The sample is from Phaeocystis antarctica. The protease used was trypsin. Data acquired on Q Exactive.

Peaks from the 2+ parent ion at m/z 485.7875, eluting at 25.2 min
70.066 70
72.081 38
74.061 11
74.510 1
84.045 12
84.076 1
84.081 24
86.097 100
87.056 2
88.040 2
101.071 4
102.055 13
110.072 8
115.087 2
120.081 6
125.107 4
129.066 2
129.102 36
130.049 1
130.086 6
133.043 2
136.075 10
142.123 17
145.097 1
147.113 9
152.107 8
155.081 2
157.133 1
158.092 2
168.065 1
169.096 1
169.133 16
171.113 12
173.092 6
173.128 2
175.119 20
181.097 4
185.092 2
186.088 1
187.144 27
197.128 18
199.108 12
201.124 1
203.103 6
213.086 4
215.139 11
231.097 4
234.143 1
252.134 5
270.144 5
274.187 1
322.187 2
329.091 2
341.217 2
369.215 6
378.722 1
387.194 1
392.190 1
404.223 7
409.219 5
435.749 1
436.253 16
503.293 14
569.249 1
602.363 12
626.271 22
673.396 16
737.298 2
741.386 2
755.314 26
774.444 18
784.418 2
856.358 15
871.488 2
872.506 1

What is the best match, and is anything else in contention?
VPTAVVTQR (0.99)

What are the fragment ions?
y1+ = 175.119; y3+ = 404.223; y4+ = 503.293; y5+ = 602.363; y6+ = 673.396; y7+ = 774.444; y8+ = 871.488; y8++ = 436.253; b2+ = 197.128; b4+ = 369.215; y1-NH3+ = 158.092; y3-NH3+ = 387.194; y7-H2O++ = 378.722; a2+ = 169.133; a4+ = 341.217; internal PTA-H2O = 252.134; internal PTA = 270.144; immonium P = 70.066; immonium V = 72.081; immonium T = 74.061; immonium Q-NH3 = 84.045; immonium Q = 101.071

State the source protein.
Mitochondrial carrier protein (PANT1444_LOCUS21626, A0A7S0I611), residues 116 to 124.